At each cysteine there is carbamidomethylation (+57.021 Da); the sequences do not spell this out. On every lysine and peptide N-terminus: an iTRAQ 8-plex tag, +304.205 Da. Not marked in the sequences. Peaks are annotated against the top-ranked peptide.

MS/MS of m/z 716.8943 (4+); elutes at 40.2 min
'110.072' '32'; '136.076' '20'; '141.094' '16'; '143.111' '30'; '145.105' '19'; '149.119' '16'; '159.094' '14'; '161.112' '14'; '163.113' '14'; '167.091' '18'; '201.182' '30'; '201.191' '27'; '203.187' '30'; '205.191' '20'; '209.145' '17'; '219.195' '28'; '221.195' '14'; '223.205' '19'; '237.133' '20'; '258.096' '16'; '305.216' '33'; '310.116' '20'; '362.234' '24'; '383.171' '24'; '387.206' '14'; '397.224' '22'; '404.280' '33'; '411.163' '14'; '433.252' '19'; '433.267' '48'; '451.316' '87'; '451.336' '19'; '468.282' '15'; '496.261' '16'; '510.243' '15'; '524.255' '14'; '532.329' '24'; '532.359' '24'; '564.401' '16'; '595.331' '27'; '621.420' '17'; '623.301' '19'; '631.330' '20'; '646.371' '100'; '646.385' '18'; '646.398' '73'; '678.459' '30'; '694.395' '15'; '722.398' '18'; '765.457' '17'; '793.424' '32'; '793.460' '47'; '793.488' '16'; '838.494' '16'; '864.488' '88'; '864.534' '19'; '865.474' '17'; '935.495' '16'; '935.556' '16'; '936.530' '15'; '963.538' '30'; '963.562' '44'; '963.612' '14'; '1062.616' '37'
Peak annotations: y1 +K 451.316 | y2 +I 564.401 | y3 +G 621.420 | b1 +G 362.234 | b2 +A 433.267 | b3 +V 532.329 | b4 +N 646.385 | b5 +F 793.460 | b6 +A 864.488 | b7 +V 963.562 | b8 +V 1062.616 | b13(2+) 793.424 | a5 765.457 | a7 935.556 | int DGH 310.116 | int TDGH 411.163 | immonium H 110.072
Proposed sequence: GAVNFAVVITDGHVTGSPCGGIK
Probability: 99%
Modified residues: only the fixed ones
Elemental formula: C112[13C]14H206N34[15N]2O37S
Calculated monoisotopic mass: 2863.5476 Da
Mass error: +0.2 ppm
Cleavages seen: 12 of 22
Neutral mass: 2863.548 Da
Order not shown by the fragments: I9-H13, V14-G20

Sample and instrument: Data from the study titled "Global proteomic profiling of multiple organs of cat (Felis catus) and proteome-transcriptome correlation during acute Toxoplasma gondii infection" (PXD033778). Derived from Felis catus. Experimental condition: time: 7 days post-infection. The proteins were cleaved with trypsin. The instrument was TripleTOF 5600.